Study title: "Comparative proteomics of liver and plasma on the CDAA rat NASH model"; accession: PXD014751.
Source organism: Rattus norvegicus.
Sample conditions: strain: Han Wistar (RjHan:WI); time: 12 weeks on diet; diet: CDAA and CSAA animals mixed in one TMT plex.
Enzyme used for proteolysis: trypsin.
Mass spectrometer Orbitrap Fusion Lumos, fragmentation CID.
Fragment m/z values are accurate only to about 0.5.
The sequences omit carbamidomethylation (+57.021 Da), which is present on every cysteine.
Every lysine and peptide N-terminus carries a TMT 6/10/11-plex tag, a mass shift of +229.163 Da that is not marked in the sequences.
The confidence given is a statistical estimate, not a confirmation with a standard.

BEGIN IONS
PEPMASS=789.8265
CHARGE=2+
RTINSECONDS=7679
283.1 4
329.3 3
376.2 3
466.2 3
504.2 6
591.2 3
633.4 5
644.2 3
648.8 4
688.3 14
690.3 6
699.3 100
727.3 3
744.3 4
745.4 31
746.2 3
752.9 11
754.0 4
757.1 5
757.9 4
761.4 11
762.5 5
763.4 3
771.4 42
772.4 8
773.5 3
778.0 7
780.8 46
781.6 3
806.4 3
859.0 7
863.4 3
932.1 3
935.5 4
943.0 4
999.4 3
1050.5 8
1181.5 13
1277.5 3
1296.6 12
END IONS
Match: VTM(+15.99)NDEDMDTY
Confidence: confident, 99%
Modifications: oxidation on M3; Formula: C61[13C]4H100N13[15N]O27S2; Calculated mass: 1577.6428 Da; Mass error: -2.8 ppm; Explained intensity: 23%; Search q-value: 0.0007; Source protein: PAT complex subunit CCDC47 (Ccdc47, Q5U2X6); Position in protein: 249-259; Peptide ends: one end was not made by the enzyme
Labelled peaks:
780.8,parent-H2O²⁺
1181.5,b8
1296.6,b9
1050.5,b7
283.1,y2
935.5,b6
644.2,y5
329.3,b1
806.4,b5